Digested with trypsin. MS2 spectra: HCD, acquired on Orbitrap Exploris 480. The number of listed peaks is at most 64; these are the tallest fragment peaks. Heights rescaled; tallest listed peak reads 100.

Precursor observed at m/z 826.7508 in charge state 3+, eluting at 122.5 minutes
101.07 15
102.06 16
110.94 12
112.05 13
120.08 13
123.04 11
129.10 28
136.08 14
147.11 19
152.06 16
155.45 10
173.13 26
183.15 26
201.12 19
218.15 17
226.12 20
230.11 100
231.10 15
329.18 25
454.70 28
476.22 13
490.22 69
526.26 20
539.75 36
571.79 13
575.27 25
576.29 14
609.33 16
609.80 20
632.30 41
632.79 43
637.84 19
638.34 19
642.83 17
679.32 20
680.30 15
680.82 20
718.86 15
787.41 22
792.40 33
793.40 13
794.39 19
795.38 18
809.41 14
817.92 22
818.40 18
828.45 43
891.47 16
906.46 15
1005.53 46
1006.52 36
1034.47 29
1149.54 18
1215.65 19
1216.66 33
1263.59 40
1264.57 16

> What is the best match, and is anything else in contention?
DLHSGHFGGAVANPINVLC(cam)GMIAK - 0.99

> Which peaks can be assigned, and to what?
- y1, 147.11
- y2, 218.15
- y6, 679.32
- y7, 792.40
- y8, 891.47
- y9, 1005.53
- y11, 1215.65
- b9++, 454.70
- b10++, 490.22
- b11++, 539.75
- b12, 1149.54
- b12++, 575.27
- b13, 1263.59
- b13++, 632.30
- b14++, 680.82
- b16++, 794.39
- y1-H2O, 129.10
- a2, 201.12
- imm F, 120.08
- b13++ M+1, 632.79

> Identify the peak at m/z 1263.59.
At m/z 1263.59 the ion is b13, which denotes the first 13 residues (DLHSGHFGGAVAN), charge 1+.

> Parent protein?
Succinyl-diaminopimelate desuccinylase (dapE, A0A6N2RAT3, Bacteroides intestinalis), residues 210 to 233; number of other genes with the same peptide: 5.

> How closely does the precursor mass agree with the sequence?
Theoretical m/z 826.7509; mass error -0.1 ppm.